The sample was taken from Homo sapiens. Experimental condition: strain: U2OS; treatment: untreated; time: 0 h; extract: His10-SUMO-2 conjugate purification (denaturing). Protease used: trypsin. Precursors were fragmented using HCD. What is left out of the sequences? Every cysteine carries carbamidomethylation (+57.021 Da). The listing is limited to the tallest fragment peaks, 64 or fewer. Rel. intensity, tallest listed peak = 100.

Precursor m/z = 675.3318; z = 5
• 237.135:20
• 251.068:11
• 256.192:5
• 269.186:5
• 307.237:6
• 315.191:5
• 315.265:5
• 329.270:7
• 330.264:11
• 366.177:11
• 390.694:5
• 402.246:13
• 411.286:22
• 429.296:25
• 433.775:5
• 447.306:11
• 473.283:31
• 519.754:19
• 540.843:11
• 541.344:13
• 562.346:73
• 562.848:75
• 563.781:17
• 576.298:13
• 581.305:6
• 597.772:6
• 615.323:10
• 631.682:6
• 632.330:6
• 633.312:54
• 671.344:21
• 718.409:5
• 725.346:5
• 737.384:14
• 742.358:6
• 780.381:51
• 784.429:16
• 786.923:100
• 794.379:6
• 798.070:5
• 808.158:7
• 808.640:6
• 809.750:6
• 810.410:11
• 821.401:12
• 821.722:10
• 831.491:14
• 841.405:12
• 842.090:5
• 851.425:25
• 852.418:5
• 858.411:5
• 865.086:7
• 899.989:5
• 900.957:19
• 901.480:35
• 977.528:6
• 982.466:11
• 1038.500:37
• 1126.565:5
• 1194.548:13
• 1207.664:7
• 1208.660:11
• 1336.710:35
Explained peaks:
| m/z | ion |
|---|---|
| 402.246 | y3+ |
| 473.283 | y4+ |
| 633.312 | y5+ |
| 780.381 | y6+ |
| 390.694 | y6++ |
| 851.425 | y7+ |
| 982.466 | y8+ |
| 1194.548 | y10+ |
| 597.772 | y10++ |
| 671.344 | b7+ |
| 784.429 | b8+ |
| 841.405 | b23+++ |
| 865.086 | b24+++ |
Possible identities: {"GSALRGELQSSDLFHHSKLDPDMAFCANIR": "fairly confident, 90%"}
Modifications: only the fixed ones; Theoretical neutral mass: 3371.6139 Da; Precursor error: +2.6 ppm; Backbone bonds with an ion: 9 of 29; Protein's organism: Homo sapiens; Neutral mass: 3371.623 Da; Order not shown by the fragments: G1-E7, Q9-D20, P21-D22, N28-R30